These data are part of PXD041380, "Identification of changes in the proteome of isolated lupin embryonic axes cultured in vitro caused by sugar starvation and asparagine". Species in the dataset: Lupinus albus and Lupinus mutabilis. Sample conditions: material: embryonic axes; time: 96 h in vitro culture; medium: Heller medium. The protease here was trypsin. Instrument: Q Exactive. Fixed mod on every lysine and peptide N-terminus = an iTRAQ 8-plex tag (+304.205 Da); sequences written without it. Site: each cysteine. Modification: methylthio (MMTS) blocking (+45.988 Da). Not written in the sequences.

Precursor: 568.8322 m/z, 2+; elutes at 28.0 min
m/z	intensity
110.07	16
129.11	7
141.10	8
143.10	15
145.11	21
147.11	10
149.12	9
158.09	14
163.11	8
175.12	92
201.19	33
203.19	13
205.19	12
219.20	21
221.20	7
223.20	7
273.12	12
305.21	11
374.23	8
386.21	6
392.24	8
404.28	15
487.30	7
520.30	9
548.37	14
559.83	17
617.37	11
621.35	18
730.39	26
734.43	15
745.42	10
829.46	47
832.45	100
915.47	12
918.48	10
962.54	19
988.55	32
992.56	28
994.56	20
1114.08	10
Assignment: SQTIIDR
Probability: 98%
Mods: only the fixed ones | Elemental formula: C41[13C]7H85N14[15N]O16 | Calculated mass: 1135.6504 Da | Mass error: -0.5 ppm | Explained intensity: 32% | Bond coverage: 5 of 6 | Observed mass: 1135.650 Da | Order not fixed by the main ion series: I5-D6
Peak labels:
mz,ion
175.12,y1
962.54,b6
621.35,b3
559.83,precursor-H2O^2
734.43,b4
158.09,y1-NH3
273.12,y2-NH3
305.21,whole tag
617.37,y5
745.42,y6
520.30,b2
392.24,b1
386.21,y3-NH3